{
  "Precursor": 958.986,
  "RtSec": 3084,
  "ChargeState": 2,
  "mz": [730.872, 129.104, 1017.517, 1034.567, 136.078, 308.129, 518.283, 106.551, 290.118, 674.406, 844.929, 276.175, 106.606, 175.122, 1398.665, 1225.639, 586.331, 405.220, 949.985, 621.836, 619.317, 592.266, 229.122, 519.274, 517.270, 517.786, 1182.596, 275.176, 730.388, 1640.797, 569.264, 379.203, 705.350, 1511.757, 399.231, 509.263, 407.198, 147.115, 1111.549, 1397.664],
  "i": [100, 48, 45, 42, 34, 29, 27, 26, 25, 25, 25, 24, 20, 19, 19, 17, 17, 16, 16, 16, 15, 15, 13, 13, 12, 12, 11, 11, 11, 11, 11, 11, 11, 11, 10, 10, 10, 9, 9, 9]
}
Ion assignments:
175.122,y1 +R
674.406,y5
621.836,y10^2+
730.872,y12^2+ +SM
844.929,y14^2+ +ID
229.122,b2 +VE
1225.639,y10-17
949.985,prec-18^2+
569.264,internal-PNELD
Top hit: VEIDSMPNELDEITRR [highly likely, 90%]
Mods: none | Chemical formula: C79H133N23O30S | Monoisotopic mass: 1915.9309 Da | Matched intensity: 30% | Backbone bonds with an ion: 5 of 15 | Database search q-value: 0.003 | Taxon: Brochothrix thermosphacta | Neutral mass: 1915.957 Da | Residues the ladder does not order: V1-E2, I3-D4, S5-M6, P7-D11, E12-R15
Probably mixed in: FKEISEAYEILSDDQK (2+), giving y1 147.115, y2 275.176, b2 276.175, b3 405.220, y5 592.266, y6 705.350, y12 1397.664, b14 1640.797

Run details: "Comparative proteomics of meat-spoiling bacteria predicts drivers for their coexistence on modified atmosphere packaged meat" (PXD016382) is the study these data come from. The sample: material: bacterial cells; medium: meat simulation medium; time: exponential growth phase. Peptides were generated by digestion with trypsin. Instrument: Q Exactive HF-X, HCD.